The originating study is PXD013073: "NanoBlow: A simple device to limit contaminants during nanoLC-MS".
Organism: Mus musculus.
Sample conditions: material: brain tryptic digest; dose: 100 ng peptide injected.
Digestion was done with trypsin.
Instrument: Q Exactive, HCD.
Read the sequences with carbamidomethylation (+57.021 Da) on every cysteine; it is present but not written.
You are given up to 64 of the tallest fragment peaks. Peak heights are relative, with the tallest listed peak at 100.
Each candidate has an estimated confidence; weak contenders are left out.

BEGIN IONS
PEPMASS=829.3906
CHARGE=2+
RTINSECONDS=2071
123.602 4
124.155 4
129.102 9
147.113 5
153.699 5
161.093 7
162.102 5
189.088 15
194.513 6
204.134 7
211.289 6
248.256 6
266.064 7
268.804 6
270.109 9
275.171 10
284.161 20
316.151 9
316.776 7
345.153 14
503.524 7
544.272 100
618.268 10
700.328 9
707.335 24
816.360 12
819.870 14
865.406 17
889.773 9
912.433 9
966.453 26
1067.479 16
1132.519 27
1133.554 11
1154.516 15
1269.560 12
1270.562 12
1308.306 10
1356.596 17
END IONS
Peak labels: [(147.113, "y1"), (204.134, "y2"), (275.171, "y3"), (544.272, "y6"), (707.335, "y7"), (865.406, "y9"), (966.453, "y10"), (1269.560, "y13"), (1356.596, "y14"), (189.088, "b2"), (129.102, "y1-H2O"), (284.161, "b3-H2O"), (161.093, "a2"), (270.109, "internal-PGD"), (316.151, "internal-LSD"), (1270.562, "y13 13C")]
Call: TSLSDSTTSAYPGDAGK
Probability correct: 99%
Modifications: none
Formula: C68H108N18O30
Calculated mass: 1656.7479 Da
Precursor error: +11.3 ppm
Share of listed intensity explained: 58%
Backbone bonds with an ion: 10 of 16
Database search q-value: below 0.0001
Protein match: Rab3 GTPase-activating protein catalytic subunit (Rab3gap1, Q80UJ7)
Species: Mus musculus
Observed mass: 1656.767 Da